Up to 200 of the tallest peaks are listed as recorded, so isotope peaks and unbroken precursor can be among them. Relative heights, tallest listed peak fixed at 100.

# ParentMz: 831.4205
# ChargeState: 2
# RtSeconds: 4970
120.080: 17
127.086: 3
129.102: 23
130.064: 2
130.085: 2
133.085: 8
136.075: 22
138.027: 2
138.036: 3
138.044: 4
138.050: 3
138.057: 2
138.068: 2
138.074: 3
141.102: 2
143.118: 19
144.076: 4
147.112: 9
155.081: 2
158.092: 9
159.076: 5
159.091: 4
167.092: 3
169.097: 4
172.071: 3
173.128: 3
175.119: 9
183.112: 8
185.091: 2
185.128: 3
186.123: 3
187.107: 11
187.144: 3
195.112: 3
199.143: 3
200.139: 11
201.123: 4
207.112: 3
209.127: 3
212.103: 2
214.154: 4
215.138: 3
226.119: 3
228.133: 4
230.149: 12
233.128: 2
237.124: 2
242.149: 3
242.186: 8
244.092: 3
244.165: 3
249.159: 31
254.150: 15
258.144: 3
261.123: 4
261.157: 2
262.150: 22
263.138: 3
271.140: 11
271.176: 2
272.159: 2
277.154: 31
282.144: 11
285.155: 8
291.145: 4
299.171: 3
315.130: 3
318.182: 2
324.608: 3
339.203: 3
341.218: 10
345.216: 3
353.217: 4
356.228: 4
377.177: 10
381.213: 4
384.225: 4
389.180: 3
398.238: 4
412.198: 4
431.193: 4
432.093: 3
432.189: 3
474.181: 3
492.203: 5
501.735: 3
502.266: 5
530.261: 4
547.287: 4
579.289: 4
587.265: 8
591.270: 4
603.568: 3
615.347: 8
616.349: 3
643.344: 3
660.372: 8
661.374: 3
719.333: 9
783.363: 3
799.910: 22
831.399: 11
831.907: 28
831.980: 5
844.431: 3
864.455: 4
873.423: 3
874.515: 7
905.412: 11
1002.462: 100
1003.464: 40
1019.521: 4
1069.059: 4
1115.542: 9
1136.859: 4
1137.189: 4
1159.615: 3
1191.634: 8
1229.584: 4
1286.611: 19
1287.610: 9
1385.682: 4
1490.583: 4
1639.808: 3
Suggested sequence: IYVGNLPWQVDDSR [0.99]
Mods: none | Monoisotopic mass: 1660.8209 Da | Matched intensity: 48% | Bond coverage: 12 of 13 | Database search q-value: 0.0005 | Residues whose order the peaks leave open: I1-Y2
Peak labels: Y immonium 136.08 | internal GN-CO 144.08 | y1-NH3 158.09 | W immonium 159.09 | internal GN 172.07 | y1 175.12 | internal NL-CO 200.14 | internal NL 228.13 | a2 249.16 | y2 262.15 | internal YV 263.14 | internal VGN 271.14 | b2 277.15 | internal GNL 285.16 | y3 377.18 | internal VGNL 384.23 | internal PWQ 412.20 | y4 492.20 | y8++ 501.74 | b5-NH3 530.26 | b5 547.29 | y5 591.27 | b6-NH3 643.34 | b6 660.37 | b6 M+1 661.37 | y6 719.33 | y7 905.41 | y8 1002.46 | y8 M+1 1003.46 | y9 1115.54 | y10 1229.58 | y11 1286.61 | y11 M+1 1287.61 | y12 1385.68

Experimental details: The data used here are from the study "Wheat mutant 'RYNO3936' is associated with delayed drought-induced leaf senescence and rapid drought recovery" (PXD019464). Sample origin: Triticum aestivum. Conditions of this sample: material: leaf. enzyme=trypsin. MS used: Orbitrap Fusion.